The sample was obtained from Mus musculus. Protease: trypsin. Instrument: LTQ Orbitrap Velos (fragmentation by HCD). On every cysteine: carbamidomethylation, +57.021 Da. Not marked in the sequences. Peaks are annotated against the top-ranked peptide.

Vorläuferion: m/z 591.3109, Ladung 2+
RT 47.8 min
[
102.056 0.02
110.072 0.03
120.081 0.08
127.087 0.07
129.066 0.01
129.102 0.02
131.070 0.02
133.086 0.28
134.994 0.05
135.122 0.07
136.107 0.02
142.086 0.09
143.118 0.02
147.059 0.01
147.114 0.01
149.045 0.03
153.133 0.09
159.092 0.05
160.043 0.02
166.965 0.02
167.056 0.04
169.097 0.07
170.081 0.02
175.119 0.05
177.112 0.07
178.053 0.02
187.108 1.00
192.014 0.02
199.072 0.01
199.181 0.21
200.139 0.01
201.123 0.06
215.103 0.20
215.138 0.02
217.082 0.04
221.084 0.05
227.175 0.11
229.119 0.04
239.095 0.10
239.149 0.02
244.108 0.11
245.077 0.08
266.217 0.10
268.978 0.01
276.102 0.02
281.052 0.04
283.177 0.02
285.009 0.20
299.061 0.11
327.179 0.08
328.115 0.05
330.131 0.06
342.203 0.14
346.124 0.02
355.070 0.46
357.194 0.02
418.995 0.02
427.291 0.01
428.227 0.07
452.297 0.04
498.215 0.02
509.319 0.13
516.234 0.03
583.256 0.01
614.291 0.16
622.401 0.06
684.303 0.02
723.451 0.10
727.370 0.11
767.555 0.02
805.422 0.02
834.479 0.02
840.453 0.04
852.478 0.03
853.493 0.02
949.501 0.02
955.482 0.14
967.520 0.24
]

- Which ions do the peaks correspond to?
  153.133 [y1+ +K[Label:13C(6)]], 266.217 [y2+ +I], 452.297 [y3+ +W], 509.319 [y4+ +G], 622.401 [y5+ +I], 723.451 [y6+ +T], 967.520 [y8+ +DE], 215.103 [b2+ +DV], 330.131 [b3+ +D], 135.122 [y1-H2O+], 136.107 [y1-NH3+], 834.479 [y7-H2O+], 949.501 [y8-H2O+], 187.108 [a2+], 328.115 [DET-H2O internal], 346.124 [DET internal], 357.194 [IGW internal], 102.056 [Imm-E], 159.092 [Imm-W]

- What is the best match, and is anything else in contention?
  DVDETIGWIK[Label:13C(6)]
Probability: 99%
Could also be: none found

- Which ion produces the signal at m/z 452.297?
  m/z 452.297 represents y3+, namely the last 3 residues (WIK), charge 1+.

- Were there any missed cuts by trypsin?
  Missed cleavages: none.

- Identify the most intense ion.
  The peak at m/z 187.108 is assigned to a2+, which represents the first 2 residues (DV), charge 1+, minus CO.

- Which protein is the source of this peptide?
  Spectrin alpha chain, non-erythrocytic 1 (Sptan1, P16546), residues 263 to 272.